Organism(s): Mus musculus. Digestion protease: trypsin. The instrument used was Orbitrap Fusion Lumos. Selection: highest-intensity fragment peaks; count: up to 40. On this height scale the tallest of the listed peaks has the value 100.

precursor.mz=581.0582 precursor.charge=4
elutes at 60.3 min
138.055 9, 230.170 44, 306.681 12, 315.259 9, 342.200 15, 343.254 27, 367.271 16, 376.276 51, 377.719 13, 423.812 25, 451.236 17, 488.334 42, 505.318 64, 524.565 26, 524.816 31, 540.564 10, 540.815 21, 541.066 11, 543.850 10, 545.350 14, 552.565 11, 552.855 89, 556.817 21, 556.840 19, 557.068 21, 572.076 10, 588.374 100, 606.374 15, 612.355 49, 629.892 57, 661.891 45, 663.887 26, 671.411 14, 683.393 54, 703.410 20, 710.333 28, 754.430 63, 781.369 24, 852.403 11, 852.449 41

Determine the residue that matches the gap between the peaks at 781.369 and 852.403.
The residue matching the gap of 71.034 is alanine (A), residue mass 71.037.

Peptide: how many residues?
It contains 14 residues.

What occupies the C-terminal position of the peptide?
The residue is lysine (K).

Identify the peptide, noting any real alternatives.
(tmt)-AIT(ph)DAAM(ox)M(ox)AEELK(tmt)K(tmt) (98%)

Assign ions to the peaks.
230.17: whole tag; 367.27: y2++; 376.28: y1; 423.81: y3++; 488.33: y4++; 543.85: y5-H2O++; 552.86: y5++; 588.37: y6++; 612.36: b4-H3PO4; 629.89: y7-CH4SO++; 661.89: y7++; 683.39: b5-H3PO4; 710.33: b4; 754.43: b6-H3PO4; 781.37: b5; 852.40: b6